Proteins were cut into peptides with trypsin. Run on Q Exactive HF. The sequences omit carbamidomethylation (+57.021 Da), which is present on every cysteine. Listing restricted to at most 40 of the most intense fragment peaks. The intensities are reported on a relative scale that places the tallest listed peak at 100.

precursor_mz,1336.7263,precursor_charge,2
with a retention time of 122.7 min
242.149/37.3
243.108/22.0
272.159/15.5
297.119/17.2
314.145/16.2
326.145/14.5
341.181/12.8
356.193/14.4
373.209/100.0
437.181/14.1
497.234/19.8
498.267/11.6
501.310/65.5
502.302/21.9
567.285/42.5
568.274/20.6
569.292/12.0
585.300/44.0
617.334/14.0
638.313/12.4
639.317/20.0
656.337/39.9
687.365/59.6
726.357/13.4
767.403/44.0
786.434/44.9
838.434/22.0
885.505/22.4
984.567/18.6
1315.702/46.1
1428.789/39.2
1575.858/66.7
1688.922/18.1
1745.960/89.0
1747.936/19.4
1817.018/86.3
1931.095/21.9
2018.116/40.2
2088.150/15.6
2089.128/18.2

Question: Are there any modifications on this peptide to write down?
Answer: Nope.

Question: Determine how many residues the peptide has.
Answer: A total of 26 residues.

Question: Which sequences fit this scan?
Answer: SALQNAASIAGLFLTTEVVVADKPEK
Confidence: 0.99

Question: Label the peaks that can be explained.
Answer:
y3	373.209
y16	1745.960
y17	1817.018
y14	1575.858
y4	501.310
y6	687.365
y12	1315.702
y7	786.434
b6	585.300
b6-18	567.285
b7	656.337
y13	1428.789
int LQ	242.149
y8	885.505
b9-18	838.434
int QN	243.108
b6-17	568.274
b7-17	639.317
b5-17	497.234
y9	984.567
y15	1688.922
int QNA	314.145
y20	2088.150
b3	272.159
int LQN	356.193
int DKP	341.181
b7-18	638.313

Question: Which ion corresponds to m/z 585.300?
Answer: Identity of m/z 585.300: b6 - the first 6 residues (SALQNA), charge 1+.